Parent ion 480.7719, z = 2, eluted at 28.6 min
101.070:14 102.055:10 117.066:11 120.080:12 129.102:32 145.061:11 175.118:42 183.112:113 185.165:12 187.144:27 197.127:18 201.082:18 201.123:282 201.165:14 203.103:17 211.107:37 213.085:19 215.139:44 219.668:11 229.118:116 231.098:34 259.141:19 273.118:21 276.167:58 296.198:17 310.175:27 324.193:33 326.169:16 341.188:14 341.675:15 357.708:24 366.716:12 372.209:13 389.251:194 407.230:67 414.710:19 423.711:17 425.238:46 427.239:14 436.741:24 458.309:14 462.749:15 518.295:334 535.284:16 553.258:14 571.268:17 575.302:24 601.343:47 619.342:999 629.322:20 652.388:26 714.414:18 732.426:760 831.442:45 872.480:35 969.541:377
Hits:
1. EVITEITR | confident, 99%
Modifications: none
Monoisotopic mass: 959.5288 Da
Precursor mass error: +0.5 ppm
Bond coverage: 6 of 7
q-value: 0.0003
Measured neutral mass: 959.529 Da
Peak identities: 102.055 (a1), 175.118 (y1), 187.144 (int. IT-28), 197.127 (int. IT-18), 201.123 (a2), 203.103 (int. TE-28), 211.107 (b2-18), 213.085 (int. TE-18), 215.139 (int. IT), 229.118 (b2), 231.098 (int. TE), 259.141 (y2-17), 276.167 (y2), 310.175 (y5^2), 324.193 (b3-18), 357.708 (y6-18^2), 366.716 (y6^2), 389.251 (y3), 425.238 (b4-18), 518.295 (y4), 619.342 (y5), 714.414 (y6-18), 732.426 (y6)

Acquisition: Source organism: Drosophila melanogaster. Affinity purification coupled to mass spectrometry was used to identify proteins associated with four Polycomb Response Element DNA-binding factors (Combgap, Psq, Zeste and Adf1) in Drosophila. Nuclear extracts from S2 cells were immunoprecipitated with polyclonal antibodies against each factor or with non-immune rabbit IgG as a control, each in triplicate. Sample details: strain: S2 cells; material: nuclear extract; extract: immunoprecipitation eluate. Proteolytic enzyme: trypsin. The mass spectrometer was Orbitrap Fusion Lumos.